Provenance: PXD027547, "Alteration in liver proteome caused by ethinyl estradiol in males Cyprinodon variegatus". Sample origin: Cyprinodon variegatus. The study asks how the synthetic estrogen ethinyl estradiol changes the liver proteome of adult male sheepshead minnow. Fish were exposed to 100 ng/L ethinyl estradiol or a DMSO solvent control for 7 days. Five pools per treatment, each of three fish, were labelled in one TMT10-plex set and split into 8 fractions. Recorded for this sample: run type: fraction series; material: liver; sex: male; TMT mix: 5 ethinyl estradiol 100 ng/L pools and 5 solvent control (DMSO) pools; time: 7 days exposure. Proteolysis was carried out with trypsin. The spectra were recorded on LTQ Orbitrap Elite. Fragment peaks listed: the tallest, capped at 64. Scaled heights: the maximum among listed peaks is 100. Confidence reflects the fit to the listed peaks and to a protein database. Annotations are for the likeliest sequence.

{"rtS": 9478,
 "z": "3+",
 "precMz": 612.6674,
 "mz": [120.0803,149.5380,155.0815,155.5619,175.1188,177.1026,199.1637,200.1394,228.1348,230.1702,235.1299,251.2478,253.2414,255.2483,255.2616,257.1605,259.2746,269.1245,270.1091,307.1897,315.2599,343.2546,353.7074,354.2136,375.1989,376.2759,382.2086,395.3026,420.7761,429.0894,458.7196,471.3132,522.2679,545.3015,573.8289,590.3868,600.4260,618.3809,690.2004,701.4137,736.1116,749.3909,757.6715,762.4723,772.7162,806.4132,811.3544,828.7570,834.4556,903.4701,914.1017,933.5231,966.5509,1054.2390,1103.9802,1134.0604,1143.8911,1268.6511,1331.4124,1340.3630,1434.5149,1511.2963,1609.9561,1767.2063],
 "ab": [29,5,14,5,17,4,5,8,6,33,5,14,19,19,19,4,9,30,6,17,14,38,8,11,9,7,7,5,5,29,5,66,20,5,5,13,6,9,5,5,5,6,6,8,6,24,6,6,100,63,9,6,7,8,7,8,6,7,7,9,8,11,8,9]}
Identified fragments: y1 +R = 175.12, y3 +AE = 375.20, y4 +F = 522.27, y6 +NI = 749.39, y7 +G = 806.41, y8 +P = 903.47, b1 +(tmt)-L = 343.25, b2 +Q = 471.31, b3 +F = 618.38, b5 +TD = 834.46, b6 +V = 933.52, b4-H2O = 701.41, a1 = 315.26, a3 = 590.39, int PG = 155.08, int NI-CO = 200.14, int NI = 228.13, int PGN = 269.12, int PGNI = 382.21, immonium F = 120.08, tag ion = 230.17
Call: (tmt)-LQFTDVPGNIFAER
Confidence: very high, 99%
Chemical formula: C81[13C]4H131N20[15N]O24
Calculated monoisotopic mass: 1834.9780 Da
Explained intensity: 59%
Backbone bonds with an ion: 10 of 13
Measured neutral mass: 1834.980 Da
Order not fixed by the main ion series: T4-D5, N9-I10, A12-E13